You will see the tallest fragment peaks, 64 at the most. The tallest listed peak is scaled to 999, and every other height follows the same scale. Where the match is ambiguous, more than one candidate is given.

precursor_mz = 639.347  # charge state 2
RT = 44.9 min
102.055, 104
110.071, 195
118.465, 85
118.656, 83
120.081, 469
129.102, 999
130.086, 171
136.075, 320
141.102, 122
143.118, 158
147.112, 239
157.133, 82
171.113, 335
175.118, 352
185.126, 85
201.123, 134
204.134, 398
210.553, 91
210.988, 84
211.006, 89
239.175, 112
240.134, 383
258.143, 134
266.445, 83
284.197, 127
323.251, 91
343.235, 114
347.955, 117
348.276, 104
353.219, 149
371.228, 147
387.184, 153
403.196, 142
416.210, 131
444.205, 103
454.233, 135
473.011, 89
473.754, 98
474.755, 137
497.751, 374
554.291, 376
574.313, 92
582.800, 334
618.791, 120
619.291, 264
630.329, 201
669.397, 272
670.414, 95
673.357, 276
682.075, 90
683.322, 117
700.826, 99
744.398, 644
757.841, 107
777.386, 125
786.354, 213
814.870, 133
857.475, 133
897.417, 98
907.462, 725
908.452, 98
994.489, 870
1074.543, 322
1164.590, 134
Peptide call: LGLSYATRPDGK
Posterior probability: 99%
Share of listed intensity explained: 62% | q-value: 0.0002 | Observed mass: 1276.679 Da | Order not fixed by the main ion series: T7-R8, P9-D10
Identified fragments:
mz,ion
129.10,y1-18
130.09,y1-17
136.08,Imm-Y
143.12,a2
147.11,y1
171.11,b2
201.12,int(LS)
204.13,y2
240.13,int(GLS-18)
258.14,int(GLS)
284.20,b3
343.24,a4
353.22,b4-18
371.23,b4
416.21,y4
454.23,y8^2+
497.75,y9^2+
554.29,y10^2+
582.80,y11^2+
630.33,precursor-18^2+
673.36,y6
744.40,y7
907.46,y8
994.49,y9
1074.54,b10
1164.59,y11

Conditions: The sample was obtained from Marchantia polymorpha. Recorded for this sample: run type: fraction series; material: thallus with rhizoids; pooled conditions: Tak-1, Tak-2, Mpfer-1, Mpmri-1; extract: strong cation exchange fractionation; fraction: SCX fraction 8. Enzymatic digestion was performed using trypsin. Precursors were fragmented using HCD; instrument: Q Exactive Plus.